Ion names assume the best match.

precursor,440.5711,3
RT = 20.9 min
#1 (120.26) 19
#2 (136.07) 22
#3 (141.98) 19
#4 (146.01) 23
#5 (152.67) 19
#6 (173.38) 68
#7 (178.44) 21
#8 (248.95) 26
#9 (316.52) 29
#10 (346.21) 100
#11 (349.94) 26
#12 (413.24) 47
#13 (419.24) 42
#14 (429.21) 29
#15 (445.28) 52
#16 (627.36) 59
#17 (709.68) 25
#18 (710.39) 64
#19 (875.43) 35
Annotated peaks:
346.21 → y4
445.28 → y5
627.36 → b5
875.43 → b7
710.39 → b6-18
429.21 → b7-18(2+)
419.24 → parent-64(3+)
Putative peptide: IRVEETM[+15.9949]VGAAK (confidence 0.90)
PTMs: oxidation on M7
Theoretical neutral mass: 1318.6915 Da
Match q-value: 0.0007
Protein: Succinate--CoA ligase [ADP-forming] subunit beta (sucC, A0A0D8FTE7)
Position in protein: 361-372
Species: Ferrimicrobium acidiphilum
Observed mass: 1318.691 Da
Order not fixed by the main ion series: I1-E5, T6-M7, G9-K12

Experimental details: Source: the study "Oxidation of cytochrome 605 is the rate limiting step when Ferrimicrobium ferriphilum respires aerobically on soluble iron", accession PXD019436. This one is from Ferrimicrobium acidiphilum DSM 19497. Experimental condition: strain: DSM 19497; material: cells. Proteolysis: trypsin. Setup: Orbitrap Fusion, HCD.